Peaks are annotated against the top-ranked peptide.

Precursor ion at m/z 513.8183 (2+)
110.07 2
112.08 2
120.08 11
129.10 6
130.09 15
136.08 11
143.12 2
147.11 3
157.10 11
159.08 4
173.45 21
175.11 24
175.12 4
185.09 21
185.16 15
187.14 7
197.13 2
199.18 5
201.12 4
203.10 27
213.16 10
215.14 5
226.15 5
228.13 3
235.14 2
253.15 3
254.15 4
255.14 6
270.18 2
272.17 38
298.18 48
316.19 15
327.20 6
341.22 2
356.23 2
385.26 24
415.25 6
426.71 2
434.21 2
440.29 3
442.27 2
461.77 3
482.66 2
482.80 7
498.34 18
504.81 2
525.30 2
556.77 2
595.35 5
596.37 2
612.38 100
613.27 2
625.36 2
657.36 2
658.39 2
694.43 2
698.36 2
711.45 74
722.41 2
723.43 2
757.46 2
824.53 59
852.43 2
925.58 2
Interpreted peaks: y1+ at 175.12, y2+ at 272.17, y3+ at 385.26, y4+ at 498.34, y5+ at 612.38, y6+ at 711.45, y6++ at 356.23, y7+ at 824.53, y8+ at 925.58, b2+ at 203.10, b3+ at 316.19, b4+ at 415.25, y2-NH3+ at 255.14, y5-NH3+ at 595.35, y6-NH3+ at 694.43, b2-H2O+ at 185.09, b3-H2O+ at 298.18, a2+ at 175.11, p-H2O++ at 504.81, internal-LV-CO at 185.16, internal-TL-CO at 187.14, internal-TL-H2O at 197.13, internal-LV at 213.16, internal-TL at 215.14, internal-NL at 228.13, internal-LVN at 327.20, internal-NLI at 341.22, internal-LVNL at 440.29
Possible sequences:
- TTLVNLIPR (very high)
Modifications: none
Matched intensity: 77%
Observed mass: 1025.622 Da

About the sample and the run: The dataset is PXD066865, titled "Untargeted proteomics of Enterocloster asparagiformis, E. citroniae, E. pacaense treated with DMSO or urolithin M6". Proteolysis was carried out with trypsin. The peptides were measured on Orbitrap Fusion.